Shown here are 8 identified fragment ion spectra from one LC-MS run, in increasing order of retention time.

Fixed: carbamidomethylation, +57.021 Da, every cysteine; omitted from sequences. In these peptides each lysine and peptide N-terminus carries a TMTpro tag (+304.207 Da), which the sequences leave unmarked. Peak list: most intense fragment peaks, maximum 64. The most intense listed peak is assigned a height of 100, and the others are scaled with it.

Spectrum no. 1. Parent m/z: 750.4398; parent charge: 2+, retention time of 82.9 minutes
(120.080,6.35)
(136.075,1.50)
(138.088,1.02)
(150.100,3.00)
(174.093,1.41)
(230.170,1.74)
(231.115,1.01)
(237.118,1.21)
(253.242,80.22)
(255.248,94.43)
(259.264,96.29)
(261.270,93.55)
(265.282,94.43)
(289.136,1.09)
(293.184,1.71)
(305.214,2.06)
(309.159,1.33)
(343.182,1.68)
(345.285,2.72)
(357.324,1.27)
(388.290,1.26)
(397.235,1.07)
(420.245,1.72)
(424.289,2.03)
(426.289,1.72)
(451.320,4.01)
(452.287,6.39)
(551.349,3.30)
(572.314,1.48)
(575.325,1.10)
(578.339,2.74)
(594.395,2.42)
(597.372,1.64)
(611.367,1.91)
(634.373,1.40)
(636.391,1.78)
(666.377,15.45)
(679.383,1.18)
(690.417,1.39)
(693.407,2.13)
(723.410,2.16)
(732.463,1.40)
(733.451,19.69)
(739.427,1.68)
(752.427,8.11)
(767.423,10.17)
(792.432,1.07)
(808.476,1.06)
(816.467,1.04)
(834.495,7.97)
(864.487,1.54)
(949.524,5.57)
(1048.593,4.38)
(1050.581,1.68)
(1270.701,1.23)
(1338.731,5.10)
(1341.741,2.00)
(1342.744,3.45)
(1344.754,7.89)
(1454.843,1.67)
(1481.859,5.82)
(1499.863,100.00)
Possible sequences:
- FVDTPGQK	90%
Protein's organism: Cricetulus griseus | Order not shown by the fragments: P5-Q7
Fragment annotation:
(120.080,6.35) "Imm-F"
(136.075,1.50) "unassigned"
(138.088,1.02) "unassigned"
(150.100,3.00) "unassigned"
(174.093,1.41) "unassigned"
(230.170,1.74) "unassigned"
(231.115,1.01) "unassigned"
(237.118,1.21) "unassigned"
(253.242,80.22) "unassigned"
(255.248,94.43) "unassigned"
(259.264,96.29) "unassigned"
(261.270,93.55) "unassigned"
(265.282,94.43) "unassigned"
(289.136,1.09) "unassigned"
(293.184,1.71) "unassigned"
(305.214,2.06) "tag ion"
(309.159,1.33) "unassigned"
(343.182,1.68) "unassigned"
(345.285,2.72) "unassigned"
(357.324,1.27) "unassigned"
(388.290,1.26) "unassigned"
(397.235,1.07) "unassigned"
(420.245,1.72) "unassigned"
(424.289,2.03) "a1"
(426.289,1.72) "unassigned"
(451.320,4.01) "y1"
(452.287,6.39) "b1"
(551.349,3.30) "b2"
(572.314,1.48) "unassigned"
(575.325,1.10) "unassigned"
(578.339,2.74) "unassigned"
(594.395,2.42) "unassigned"
(597.372,1.64) "unassigned"
(611.367,1.91) "unassigned"
(634.373,1.40) "unassigned"
(636.391,1.78) "unassigned"
(666.377,15.45) "b3"
(679.383,1.18) "unassigned"
(690.417,1.39) "unassigned"
(693.407,2.13) "unassigned"
(723.410,2.16) "unassigned"
(732.463,1.40) "unassigned"
(733.451,19.69) "y4"
(739.427,1.68) "a4"
(752.427,8.11) "unassigned"
(767.423,10.17) "b4"
(792.432,1.07) "unassigned"
(808.476,1.06) "unassigned"
(816.467,1.04) "unassigned"
(834.495,7.97) "y5"
(864.487,1.54) "unassigned"
(949.524,5.57) "y6"
(1048.593,4.38) "y7"
(1050.581,1.68) "unassigned"
(1270.701,1.23) "unassigned"
(1338.731,5.10) "unassigned"
(1341.741,2.00) "unassigned"
(1342.744,3.45) "unassigned"
(1344.754,7.89) "unassigned"
(1454.843,1.67) "unassigned"
(1481.859,5.82) "unassigned"
(1499.863,100.00) "parent"

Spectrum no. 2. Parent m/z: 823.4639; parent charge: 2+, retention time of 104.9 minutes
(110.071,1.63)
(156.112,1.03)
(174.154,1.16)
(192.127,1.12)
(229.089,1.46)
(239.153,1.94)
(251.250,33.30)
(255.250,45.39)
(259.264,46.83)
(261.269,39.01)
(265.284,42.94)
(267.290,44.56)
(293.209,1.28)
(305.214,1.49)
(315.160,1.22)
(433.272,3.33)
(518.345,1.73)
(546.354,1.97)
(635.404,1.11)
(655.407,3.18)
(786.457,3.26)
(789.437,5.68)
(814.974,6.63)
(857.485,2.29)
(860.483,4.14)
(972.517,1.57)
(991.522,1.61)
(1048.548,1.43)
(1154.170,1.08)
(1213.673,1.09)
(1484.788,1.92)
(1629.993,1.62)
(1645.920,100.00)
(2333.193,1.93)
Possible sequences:
- QIQDAMGFK	90%
Order not shown by the fragments: F8-K9
Fragment annotation:
(110.071,1.63) "unassigned"
(156.112,1.03) "unassigned"
(174.154,1.16) "unassigned"
(192.127,1.12) "unassigned"
(229.089,1.46) "unassigned"
(239.153,1.94) "unassigned"
(251.250,33.30) "unassigned"
(255.250,45.39) "unassigned"
(259.264,46.83) "unassigned"
(261.269,39.01) "unassigned"
(265.284,42.94) "unassigned"
(267.290,44.56) "unassigned"
(293.209,1.28) "unassigned"
(305.214,1.49) "tag ion"
(315.160,1.22) "unassigned"
(433.272,3.33) "b1"
(518.345,1.73) "unassigned"
(546.354,1.97) "b2"
(635.404,1.11) "unassigned"
(655.407,3.18) "y3"
(786.457,3.26) "y4"
(789.437,5.68) "b4"
(814.974,6.63) "unassigned"
(857.485,2.29) "y5"
(860.483,4.14) "b5"
(972.517,1.57) "y6"
(991.522,1.61) "b6"
(1048.548,1.43) "b7"
(1154.170,1.08) "unassigned"
(1213.673,1.09) "y8"
(1484.788,1.92) "unassigned"
(1629.993,1.62) "unassigned"
(1645.920,100.00) "parent"
(2333.193,1.93) "unassigned"

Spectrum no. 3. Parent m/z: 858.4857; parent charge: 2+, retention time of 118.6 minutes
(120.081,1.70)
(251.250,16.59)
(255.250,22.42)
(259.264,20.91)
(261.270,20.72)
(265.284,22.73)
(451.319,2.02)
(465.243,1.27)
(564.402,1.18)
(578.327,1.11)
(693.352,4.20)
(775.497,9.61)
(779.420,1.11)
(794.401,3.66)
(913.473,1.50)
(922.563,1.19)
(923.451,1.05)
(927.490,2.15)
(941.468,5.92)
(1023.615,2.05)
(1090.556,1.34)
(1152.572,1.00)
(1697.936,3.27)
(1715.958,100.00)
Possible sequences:
- CLDTFPNLK	90%
Order not shown by the fragments: P6-N7
Fragment annotation:
(120.081,1.70) "Imm-F"
(251.250,16.59) "unassigned"
(255.250,22.42) "unassigned"
(259.264,20.91) "unassigned"
(261.270,20.72) "unassigned"
(265.284,22.73) "unassigned"
(451.319,2.02) "y1"
(465.243,1.27) "b1"
(564.402,1.18) "y2"
(578.327,1.11) "b2"
(693.352,4.20) "b3"
(775.497,9.61) "y4"
(779.420,1.11) "unassigned"
(794.401,3.66) "b4"
(913.473,1.50) "a5"
(922.563,1.19) "y5"
(923.451,1.05) "b5-18"
(927.490,2.15) "unassigned"
(941.468,5.92) "b5"
(1023.615,2.05) "y6"
(1090.556,1.34) "unassigned"
(1152.572,1.00) "b7"
(1697.936,3.27) "unassigned"
(1715.958,100.00) "parent"

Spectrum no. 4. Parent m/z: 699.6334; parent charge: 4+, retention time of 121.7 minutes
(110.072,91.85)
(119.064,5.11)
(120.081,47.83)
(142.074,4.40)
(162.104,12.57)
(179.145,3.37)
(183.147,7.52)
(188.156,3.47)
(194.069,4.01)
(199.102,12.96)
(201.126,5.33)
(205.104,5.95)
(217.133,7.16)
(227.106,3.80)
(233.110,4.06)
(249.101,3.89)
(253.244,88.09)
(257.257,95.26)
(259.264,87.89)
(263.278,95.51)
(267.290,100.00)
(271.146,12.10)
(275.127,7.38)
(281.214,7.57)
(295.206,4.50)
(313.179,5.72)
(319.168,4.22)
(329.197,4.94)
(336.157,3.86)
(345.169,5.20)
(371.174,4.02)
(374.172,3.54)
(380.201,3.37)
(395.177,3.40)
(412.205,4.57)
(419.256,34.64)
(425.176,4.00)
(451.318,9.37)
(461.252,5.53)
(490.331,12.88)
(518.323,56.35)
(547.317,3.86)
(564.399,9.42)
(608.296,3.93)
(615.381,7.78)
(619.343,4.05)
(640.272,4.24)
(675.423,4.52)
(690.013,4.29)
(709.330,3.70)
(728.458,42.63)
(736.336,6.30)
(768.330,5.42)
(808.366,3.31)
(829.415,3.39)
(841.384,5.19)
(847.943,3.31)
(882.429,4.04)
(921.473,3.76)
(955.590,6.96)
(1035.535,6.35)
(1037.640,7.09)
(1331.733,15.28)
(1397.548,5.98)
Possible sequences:
- NVPLPEFPEHPFQEEHLK	99%
Order not shown by the fragments: P5-E6, P8-H10, P11-H16
Fragment annotation:
(110.072,91.85) "Imm-H"
(119.064,5.11) "unassigned"
(120.081,47.83) "Imm-F"
(142.074,4.40) "unassigned"
(162.104,12.57) "unassigned"
(179.145,3.37) "unassigned"
(183.147,7.52) "unassigned"
(188.156,3.47) "unassigned"
(194.069,4.01) "unassigned"
(199.102,12.96) "unassigned"
(201.126,5.33) "unassigned"
(205.104,5.95) "unassigned"
(217.133,7.16) "unassigned"
(227.106,3.80) "unassigned"
(233.110,4.06) "unassigned"
(249.101,3.89) "unassigned"
(253.244,88.09) "unassigned"
(257.257,95.26) "unassigned"
(259.264,87.89) "unassigned"
(263.278,95.51) "unassigned"
(267.290,100.00) "unassigned"
(271.146,12.10) "unassigned"
(275.127,7.38) "unassigned"
(281.214,7.57) "unassigned"
(295.206,4.50) "unassigned"
(313.179,5.72) "unassigned"
(319.168,4.22) "unassigned"
(329.197,4.94) "unassigned"
(336.157,3.86) "unassigned"
(345.169,5.20) "unassigned"
(371.174,4.02) "unassigned"
(374.172,3.54) "PEF internal"
(380.201,3.37) "unassigned"
(395.177,3.40) "unassigned"
(412.205,4.57) "unassigned"
(419.256,34.64) "b1"
(425.176,4.00) "unassigned"
(451.318,9.37) "y1"
(461.252,5.53) "unassigned"
(490.331,12.88) "a2"
(518.323,56.35) "b2"
(547.317,3.86) "unassigned"
(564.399,9.42) "y2"
(608.296,3.93) "unassigned"
(615.381,7.78) "b3"
(619.343,4.05) "unassigned"
(640.272,4.24) "unassigned"
(675.423,4.52) "unassigned"
(690.013,4.29) "y14^3"
(709.330,3.70) "unassigned"
(728.458,42.63) "b4"
(736.336,6.30) "PEHPFQ internal"
(768.330,5.42) "PFQEEH internal"
(808.366,3.31) "unassigned"
(829.415,3.39) "unassigned"
(841.384,5.19) "unassigned"
(847.943,3.31) "y11^2"
(882.429,4.04) "unassigned"
(921.473,3.76) "y12^2"
(955.590,6.96) "unassigned"
(1035.535,6.35) "unassigned"
(1037.640,7.09) "unassigned"
(1331.733,15.28) "y8"
(1397.548,5.98) "unassigned"

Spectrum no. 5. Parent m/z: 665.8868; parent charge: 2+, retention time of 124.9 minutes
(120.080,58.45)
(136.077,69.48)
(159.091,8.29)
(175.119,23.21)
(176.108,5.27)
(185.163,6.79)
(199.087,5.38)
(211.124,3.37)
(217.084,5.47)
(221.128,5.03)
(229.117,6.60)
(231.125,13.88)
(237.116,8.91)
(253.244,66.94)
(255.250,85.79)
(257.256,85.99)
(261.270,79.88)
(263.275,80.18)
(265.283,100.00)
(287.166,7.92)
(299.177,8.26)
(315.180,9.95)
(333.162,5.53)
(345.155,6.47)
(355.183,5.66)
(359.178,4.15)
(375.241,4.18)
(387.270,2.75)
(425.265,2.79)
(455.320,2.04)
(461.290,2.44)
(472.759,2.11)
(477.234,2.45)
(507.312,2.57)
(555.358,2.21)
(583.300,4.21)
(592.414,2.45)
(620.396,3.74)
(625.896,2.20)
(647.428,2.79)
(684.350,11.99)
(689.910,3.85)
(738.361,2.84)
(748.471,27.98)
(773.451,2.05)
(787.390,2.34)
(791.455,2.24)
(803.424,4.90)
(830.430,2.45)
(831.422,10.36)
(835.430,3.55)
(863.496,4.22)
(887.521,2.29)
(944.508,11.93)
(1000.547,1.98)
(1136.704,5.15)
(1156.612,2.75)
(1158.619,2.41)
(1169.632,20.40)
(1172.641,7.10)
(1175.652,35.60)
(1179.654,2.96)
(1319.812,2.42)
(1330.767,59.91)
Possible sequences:
- YDTFLVIR	99%
Protein's organism: Cricetulus griseus | Order not shown by the fragments: V6-I7
Fragment annotation:
(120.080,58.45) "Imm-F"
(136.077,69.48) "Imm-Y"
(159.091,8.29) "unassigned"
(175.119,23.21) "y1"
(176.108,5.27) "unassigned"
(185.163,6.79) "unassigned"
(199.087,5.38) "unassigned"
(211.124,3.37) "unassigned"
(217.084,5.47) "unassigned"
(221.128,5.03) "unassigned"
(229.117,6.60) "unassigned"
(231.125,13.88) "unassigned"
(237.116,8.91) "unassigned"
(253.244,66.94) "unassigned"
(255.250,85.79) "unassigned"
(257.256,85.99) "unassigned"
(261.270,79.88) "unassigned"
(263.275,80.18) "unassigned"
(265.283,100.00) "unassigned"
(287.166,7.92) "unassigned"
(299.177,8.26) "unassigned"
(315.180,9.95) "unassigned"
(333.162,5.53) "unassigned"
(345.155,6.47) "unassigned"
(355.183,5.66) "unassigned"
(359.178,4.15) "unassigned"
(375.241,4.18) "unassigned"
(387.270,2.75) "y3"
(425.265,2.79) "unassigned"
(455.320,2.04) "unassigned"
(461.290,2.44) "unassigned"
(472.759,2.11) "unassigned"
(477.234,2.45) "DTFL internal"
(507.312,2.57) "unassigned"
(555.358,2.21) "unassigned"
(583.300,4.21) "b2"
(592.414,2.45) "unassigned"
(620.396,3.74) "unassigned"
(625.896,2.20) "unassigned"
(647.428,2.79) "y5"
(684.350,11.99) "b3"
(689.910,3.85) "unassigned"
(738.361,2.84) "unassigned"
(748.471,27.98) "y6"
(773.451,2.05) "unassigned"
(787.390,2.34) "unassigned"
(791.455,2.24) "unassigned"
(803.424,4.90) "a4"
(830.430,2.45) "unassigned"
(831.422,10.36) "b4"
(835.430,3.55) "unassigned"
(863.496,4.22) "y7"
(887.521,2.29) "unassigned"
(944.508,11.93) "b5"
(1000.547,1.98) "unassigned"
(1136.704,5.15) "unassigned"
(1156.612,2.75) "unassigned"
(1158.619,2.41) "unassigned"
(1169.632,20.40) "unassigned"
(1172.641,7.10) "unassigned"
(1175.652,35.60) "unassigned"
(1179.654,2.96) "unassigned"
(1319.812,2.42) "unassigned"
(1330.767,59.91) "parent"

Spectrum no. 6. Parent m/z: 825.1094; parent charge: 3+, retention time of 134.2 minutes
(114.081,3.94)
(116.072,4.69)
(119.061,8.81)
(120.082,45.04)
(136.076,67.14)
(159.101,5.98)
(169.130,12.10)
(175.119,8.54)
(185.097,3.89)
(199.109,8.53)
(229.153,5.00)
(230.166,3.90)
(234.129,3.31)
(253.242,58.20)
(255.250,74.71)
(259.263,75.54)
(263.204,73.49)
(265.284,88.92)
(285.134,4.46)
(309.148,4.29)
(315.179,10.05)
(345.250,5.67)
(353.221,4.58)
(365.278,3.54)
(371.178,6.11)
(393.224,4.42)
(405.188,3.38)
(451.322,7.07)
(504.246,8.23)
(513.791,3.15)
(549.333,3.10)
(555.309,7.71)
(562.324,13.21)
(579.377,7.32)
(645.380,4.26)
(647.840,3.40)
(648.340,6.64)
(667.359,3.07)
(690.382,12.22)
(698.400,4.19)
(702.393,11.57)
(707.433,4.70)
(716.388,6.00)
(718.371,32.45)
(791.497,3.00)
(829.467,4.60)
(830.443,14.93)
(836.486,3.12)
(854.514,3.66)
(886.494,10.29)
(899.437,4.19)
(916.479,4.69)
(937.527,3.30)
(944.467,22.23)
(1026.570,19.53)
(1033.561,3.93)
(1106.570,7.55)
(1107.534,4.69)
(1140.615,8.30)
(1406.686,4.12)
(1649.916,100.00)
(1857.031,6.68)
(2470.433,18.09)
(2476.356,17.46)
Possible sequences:
- QEPGLGFNFELTEQQK	90%
Protein's organism: Cricetulus griseus | Order not shown by the fragments: Q1-E2, P3-G4, N8-L11
Fragment annotation:
(114.081,3.94) "unassigned"
(116.072,4.69) "unassigned"
(119.061,8.81) "unassigned"
(120.082,45.04) "Imm-F"
(136.076,67.14) "unassigned"
(159.101,5.98) "unassigned"
(169.130,12.10) "unassigned"
(175.119,8.54) "unassigned"
(185.097,3.89) "unassigned"
(199.109,8.53) "unassigned"
(229.153,5.00) "unassigned"
(230.166,3.90) "unassigned"
(234.129,3.31) "unassigned"
(253.242,58.20) "unassigned"
(255.250,74.71) "unassigned"
(259.263,75.54) "unassigned"
(263.204,73.49) "unassigned"
(265.284,88.92) "unassigned"
(285.134,4.46) "unassigned"
(309.148,4.29) "unassigned"
(315.179,10.05) "unassigned"
(345.250,5.67) "unassigned"
(353.221,4.58) "unassigned"
(365.278,3.54) "unassigned"
(371.178,6.11) "unassigned"
(393.224,4.42) "unassigned"
(405.188,3.38) "unassigned"
(451.322,7.07) "y1"
(504.246,8.23) "unassigned"
(513.791,3.15) "unassigned"
(549.333,3.10) "unassigned"
(555.309,7.71) "unassigned"
(562.324,13.21) "b2"
(579.377,7.32) "y2"
(645.380,4.26) "unassigned"
(647.840,3.40) "unassigned"
(648.340,6.64) "unassigned"
(667.359,3.07) "unassigned"
(690.382,12.22) "unassigned"
(698.400,4.19) "unassigned"
(702.393,11.57) "unassigned"
(707.433,4.70) "y3"
(716.388,6.00) "b4"
(718.371,32.45) "unassigned"
(791.497,3.00) "unassigned"
(829.467,4.60) "b5"
(830.443,14.93) "unassigned"
(836.486,3.12) "y4"
(854.514,3.66) "unassigned"
(886.494,10.29) "b6"
(899.437,4.19) "unassigned"
(916.479,4.69) "unassigned"
(937.527,3.30) "y5"
(944.467,22.23) "unassigned"
(1026.570,19.53) "unassigned"
(1033.561,3.93) "b7"
(1106.570,7.55) "unassigned"
(1107.534,4.69) "unassigned"
(1140.615,8.30) "unassigned"
(1406.686,4.12) "b10-17"
(1649.916,100.00) "unassigned"
(1857.031,6.68) "unassigned"
(2470.433,18.09) "unassigned"
(2476.356,17.46) "unassigned"

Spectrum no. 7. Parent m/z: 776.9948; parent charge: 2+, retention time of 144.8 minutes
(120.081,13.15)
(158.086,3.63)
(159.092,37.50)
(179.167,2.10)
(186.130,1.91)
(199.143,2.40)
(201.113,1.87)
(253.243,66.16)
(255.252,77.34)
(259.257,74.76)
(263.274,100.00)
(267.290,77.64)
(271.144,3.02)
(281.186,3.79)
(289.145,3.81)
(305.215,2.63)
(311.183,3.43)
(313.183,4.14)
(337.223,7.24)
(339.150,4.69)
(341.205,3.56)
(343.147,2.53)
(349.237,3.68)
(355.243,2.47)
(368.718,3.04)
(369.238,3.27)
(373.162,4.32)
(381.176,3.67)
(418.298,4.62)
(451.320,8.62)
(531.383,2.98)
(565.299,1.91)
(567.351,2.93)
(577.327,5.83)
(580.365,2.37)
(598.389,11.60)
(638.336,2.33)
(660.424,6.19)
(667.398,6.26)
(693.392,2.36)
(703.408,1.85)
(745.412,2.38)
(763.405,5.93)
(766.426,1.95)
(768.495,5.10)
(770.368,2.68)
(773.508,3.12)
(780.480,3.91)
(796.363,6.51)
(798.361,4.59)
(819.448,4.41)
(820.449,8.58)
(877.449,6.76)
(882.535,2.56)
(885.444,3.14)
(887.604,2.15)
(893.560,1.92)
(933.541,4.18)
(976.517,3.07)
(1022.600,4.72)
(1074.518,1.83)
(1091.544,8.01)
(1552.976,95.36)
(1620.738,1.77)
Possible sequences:
- LIEILSEK	90%
Order not shown by the fragments: none
Fragment annotation:
(120.081,13.15) "unassigned"
(158.086,3.63) "unassigned"
(159.092,37.50) "unassigned"
(179.167,2.10) "unassigned"
(186.130,1.91) "unassigned"
(199.143,2.40) "unassigned"
(201.113,1.87) "unassigned"
(253.243,66.16) "unassigned"
(255.252,77.34) "unassigned"
(259.257,74.76) "unassigned"
(263.274,100.00) "unassigned"
(267.290,77.64) "unassigned"
(271.144,3.02) "unassigned"
(281.186,3.79) "unassigned"
(289.145,3.81) "unassigned"
(305.215,2.63) "tag ion"
(311.183,3.43) "unassigned"
(313.183,4.14) "unassigned"
(337.223,7.24) "unassigned"
(339.150,4.69) "unassigned"
(341.205,3.56) "unassigned"
(343.147,2.53) "unassigned"
(349.237,3.68) "unassigned"
(355.243,2.47) "unassigned"
(368.718,3.04) "unassigned"
(369.238,3.27) "unassigned"
(373.162,4.32) "unassigned"
(381.176,3.67) "unassigned"
(418.298,4.62) "b1"
(451.320,8.62) "y1"
(531.383,2.98) "b2"
(565.299,1.91) "unassigned"
(567.351,2.93) "unassigned"
(577.327,5.83) "unassigned"
(580.365,2.37) "y2"
(598.389,11.60) "unassigned"
(638.336,2.33) "unassigned"
(660.424,6.19) "b3"
(667.398,6.26) "y3"
(693.392,2.36) "unassigned"
(703.408,1.85) "unassigned"
(745.412,2.38) "unassigned"
(763.405,5.93) "unassigned"
(766.426,1.95) "unassigned"
(768.495,5.10) "unassigned"
(770.368,2.68) "unassigned"
(773.508,3.12) "b4"
(780.480,3.91) "y4"
(796.363,6.51) "unassigned"
(798.361,4.59) "unassigned"
(819.448,4.41) "unassigned"
(820.449,8.58) "unassigned"
(877.449,6.76) "unassigned"
(882.535,2.56) "unassigned"
(885.444,3.14) "unassigned"
(887.604,2.15) "unassigned"
(893.560,1.92) "y5"
(933.541,4.18) "unassigned"
(976.517,3.07) "unassigned"
(1022.600,4.72) "y6"
(1074.518,1.83) "unassigned"
(1091.544,8.01) "unassigned"
(1552.976,95.36) "parent"
(1620.738,1.77) "unassigned"

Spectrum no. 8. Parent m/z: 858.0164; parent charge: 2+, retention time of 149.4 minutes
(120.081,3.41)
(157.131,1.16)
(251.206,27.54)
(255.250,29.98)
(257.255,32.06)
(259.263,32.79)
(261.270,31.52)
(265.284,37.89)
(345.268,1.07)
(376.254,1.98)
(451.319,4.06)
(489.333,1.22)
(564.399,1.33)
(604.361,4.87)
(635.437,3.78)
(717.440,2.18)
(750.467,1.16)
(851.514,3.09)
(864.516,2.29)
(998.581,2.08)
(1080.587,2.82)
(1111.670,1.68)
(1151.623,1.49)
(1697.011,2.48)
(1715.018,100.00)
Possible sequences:
- AIDLFTDAIK	90%
Order not shown by the fragments: none
Fragment annotation:
(120.081,3.41) "Imm-F"
(157.131,1.16) "unassigned"
(251.206,27.54) "unassigned"
(255.250,29.98) "unassigned"
(257.255,32.06) "unassigned"
(259.263,32.79) "unassigned"
(261.270,31.52) "unassigned"
(265.284,37.89) "unassigned"
(345.268,1.07) "unassigned"
(376.254,1.98) "b1"
(451.319,4.06) "y1"
(489.333,1.22) "b2"
(564.399,1.33) "y2"
(604.361,4.87) "b3"
(635.437,3.78) "y3"
(717.440,2.18) "b4"
(750.467,1.16) "y4"
(851.514,3.09) "y5"
(864.516,2.29) "b5"
(998.581,2.08) "y6"
(1080.587,2.82) "b7"
(1111.670,1.68) "y7"
(1151.623,1.49) "b8"
(1697.011,2.48) "unassigned"
(1715.018,100.00) "parent"

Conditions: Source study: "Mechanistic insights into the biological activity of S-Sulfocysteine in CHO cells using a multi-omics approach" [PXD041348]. The sample derives from Cricetulus griseus. Sample details: run type: fraction series; strain: CHO-K1 GS; material: cells; extract: tryptic peptides, high pH reversed-phase fraction; fraction: fraction 3. Proteolysis: trypsin. Source instrument: timsTOF Pro.